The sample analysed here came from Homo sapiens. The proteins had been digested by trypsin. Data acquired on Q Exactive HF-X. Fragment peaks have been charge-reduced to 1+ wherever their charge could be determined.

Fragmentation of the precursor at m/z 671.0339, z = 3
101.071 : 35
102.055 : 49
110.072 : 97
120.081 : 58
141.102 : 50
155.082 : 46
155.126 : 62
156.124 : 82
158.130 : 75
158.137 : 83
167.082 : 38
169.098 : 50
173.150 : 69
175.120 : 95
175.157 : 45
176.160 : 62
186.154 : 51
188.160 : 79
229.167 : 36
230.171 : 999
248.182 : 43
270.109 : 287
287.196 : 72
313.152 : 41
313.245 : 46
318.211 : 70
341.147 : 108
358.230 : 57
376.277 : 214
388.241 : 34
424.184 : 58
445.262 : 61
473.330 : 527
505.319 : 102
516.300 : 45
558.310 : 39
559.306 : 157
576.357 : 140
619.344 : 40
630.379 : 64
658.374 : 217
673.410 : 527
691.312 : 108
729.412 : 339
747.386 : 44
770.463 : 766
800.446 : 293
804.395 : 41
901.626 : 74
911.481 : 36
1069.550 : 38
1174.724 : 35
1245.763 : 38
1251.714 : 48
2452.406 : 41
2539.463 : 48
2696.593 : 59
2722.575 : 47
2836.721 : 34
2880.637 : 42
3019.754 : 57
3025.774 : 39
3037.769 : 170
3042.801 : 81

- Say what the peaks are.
  376.277 is y1 +K[TMT6plex] | 505.319 is y2 +E | 576.357 is y3 +A | 673.410 is y4 +P | 770.463 is y5 +P | 358.230 is b1 +[TMT6plex]-Q | 445.262 is b2 +S | 559.306 is b3 +N | 658.374 is b4 +V | 729.412 is b5 +A | 800.446 is b6 +A | 1069.550 is b9 +PGD | 630.379 is a4 | 270.109 is int PGD | 341.147 is int APGD | 101.071 is imm Q | 102.055 is imm E | 230.171 is cleaved tag

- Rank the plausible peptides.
  [TMT6plex]-QSNVAAPGDATPPAEK[TMT6plex] - almost certain

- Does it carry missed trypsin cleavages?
  It has none.

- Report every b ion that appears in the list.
  b1, b2, b3, b4, b5, b6 and b9.